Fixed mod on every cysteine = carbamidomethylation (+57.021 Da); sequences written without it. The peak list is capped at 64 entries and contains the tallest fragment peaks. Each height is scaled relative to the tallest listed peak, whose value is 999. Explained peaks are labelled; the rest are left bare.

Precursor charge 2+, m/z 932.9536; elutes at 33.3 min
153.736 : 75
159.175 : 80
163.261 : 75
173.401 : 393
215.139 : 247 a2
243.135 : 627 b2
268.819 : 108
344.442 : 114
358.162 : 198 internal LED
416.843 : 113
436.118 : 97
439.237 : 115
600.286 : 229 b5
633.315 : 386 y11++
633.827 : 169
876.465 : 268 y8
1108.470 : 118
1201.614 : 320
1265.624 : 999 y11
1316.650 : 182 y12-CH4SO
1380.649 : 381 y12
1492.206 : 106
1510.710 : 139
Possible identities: {"IELEDPYENM[Oxidation]GAQLVK": "90%"}
Mods: oxidation on M10
Calculated mass: 1863.8924 Da
Error: +0.1 ppm
Explained intensity: 63%
Backbone bonds with an ion: 4 of 15
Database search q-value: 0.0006

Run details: Derived from Ferrimicrobium acidiphilum DSM 19497. Recorded for this sample: run type: fraction series; strain: DSM 19497; material: cells; fraction: basic reverse phase fraction 05. Peptides were generated by digestion with trypsin. How were the spectra acquired? On Orbitrap Fusion, using HCD.